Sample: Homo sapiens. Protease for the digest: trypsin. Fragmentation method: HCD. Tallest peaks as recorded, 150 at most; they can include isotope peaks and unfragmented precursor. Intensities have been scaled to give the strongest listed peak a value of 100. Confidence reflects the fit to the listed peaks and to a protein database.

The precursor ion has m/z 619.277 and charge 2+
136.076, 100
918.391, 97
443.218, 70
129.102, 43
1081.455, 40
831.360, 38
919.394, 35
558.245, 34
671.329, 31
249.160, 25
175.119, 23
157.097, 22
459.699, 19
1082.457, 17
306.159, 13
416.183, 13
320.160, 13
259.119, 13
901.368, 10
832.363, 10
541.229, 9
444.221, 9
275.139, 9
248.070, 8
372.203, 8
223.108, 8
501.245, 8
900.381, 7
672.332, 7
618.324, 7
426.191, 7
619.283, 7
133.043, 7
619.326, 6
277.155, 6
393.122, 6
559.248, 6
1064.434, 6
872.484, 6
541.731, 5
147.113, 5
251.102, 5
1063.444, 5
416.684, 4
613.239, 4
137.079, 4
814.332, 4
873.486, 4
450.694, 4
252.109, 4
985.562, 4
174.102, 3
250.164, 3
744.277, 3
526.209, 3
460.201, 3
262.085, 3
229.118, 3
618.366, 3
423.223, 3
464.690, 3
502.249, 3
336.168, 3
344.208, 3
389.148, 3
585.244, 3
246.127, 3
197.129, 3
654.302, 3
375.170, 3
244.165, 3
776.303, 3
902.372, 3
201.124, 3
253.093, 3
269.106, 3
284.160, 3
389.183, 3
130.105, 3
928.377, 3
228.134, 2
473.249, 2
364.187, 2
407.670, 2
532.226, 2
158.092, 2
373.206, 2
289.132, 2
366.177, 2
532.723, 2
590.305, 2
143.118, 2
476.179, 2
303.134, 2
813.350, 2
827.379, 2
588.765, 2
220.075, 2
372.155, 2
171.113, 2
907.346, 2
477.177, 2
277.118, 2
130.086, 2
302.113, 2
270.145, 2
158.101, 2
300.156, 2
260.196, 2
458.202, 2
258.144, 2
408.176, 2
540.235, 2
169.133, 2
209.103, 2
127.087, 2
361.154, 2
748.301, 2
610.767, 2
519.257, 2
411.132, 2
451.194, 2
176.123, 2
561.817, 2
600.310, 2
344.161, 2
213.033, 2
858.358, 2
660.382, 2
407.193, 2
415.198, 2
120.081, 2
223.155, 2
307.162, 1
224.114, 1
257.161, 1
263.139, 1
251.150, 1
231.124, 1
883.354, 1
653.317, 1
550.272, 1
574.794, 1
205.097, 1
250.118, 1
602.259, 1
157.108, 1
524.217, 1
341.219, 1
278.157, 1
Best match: [Carbamyl]-LYSC[Carbamidomethyl]LDHMR
Assignment confidence: 99%
Formula: C51H80N16O16S2
Calculated monoisotopic mass: 1236.5380 Da
Backbone bonds with an ion: 8 of 8
Source protein: HBS1-like protein (HBS1L, Q9Y450)
Protein positions: 81-89
Labelled peaks: a1 (129.10) | a1 iso1 (130.11) | C(cam) immonium (133.04) | Y immonium (136.08) | Y immonium iso1 (137.08) | b1 (157.10) | y1-H2O (157.11) | y1-NH3 (158.09) | b1 iso1 (158.10) | y1 (175.12) | y1 iso1 (176.12) | internal-LD-CO (201.12) | internal-SC[Carbamidomethyl]-CO (220.08) | internal-YS-CO (223.11) | internal-LD (229.12) | internal-SC[Carbamidomethyl] (248.07) | internal-YS (251.10) | internal-DH (253.09) | internal-HM (269.11) | y2-NH3 (289.13) | y2 (306.16) | y2 iso1 (307.16) | b2 (320.16) | y5^2+ (336.17) | internal-SC[Carbamidomethyl]L (361.15) | internal-LDH (366.18) | internal-C[Carbamidomethyl]LD (389.15) | b3-H2O (389.18) | internal-YSC[Carbamidomethyl]-H2O (393.12) | b3 (407.19) | y6-NH3^2+ (407.67) | y6-NH3^2+ iso1 (408.18) | internal-YSC[Carbamidomethyl] (411.13) | y6^2+ (416.18) | y6^2+ iso1 (416.68) | y3-NH3 (426.19) | y3 (443.22) | y3 iso1 (444.22) | y7-H2O^2+ (450.69) | y7-H2O^2+ iso1 (451.19) | y7^2+ (459.70) | y7^2+ iso1 (460.20) | internal-SC[Carbamidomethyl]LD (476.18) | internal-YSC[Carbamidomethyl]L (524.22) | internal-C[Carbamidomethyl]LDH (526.21) | b8^2+ (532.23) | b8^2+ iso1 (532.72) | y4-H2O (540.24) | y8^2+ (541.23) | y8^2+ iso1 (541.73) | y4 (558.25) | y4 iso1 (559.25) | p-NH3^2+ (610.77) | y5-H2O (653.32) | y5-NH3 (654.30) | y5 (671.33) | y5 iso1 (672.33) | y6-H2O (813.35) | y6-NH3 (814.33) | y6 (831.36) | y6 iso1 (832.36) | y7-H2O (900.38) | y7-NH3 (901.37) | y7-NH3 iso1 (902.37) | y7 (918.39) | y7 iso1 (919.39) | y8-NH3 (1064.43) | y8 (1081.46) | y8 iso1 (1082.46)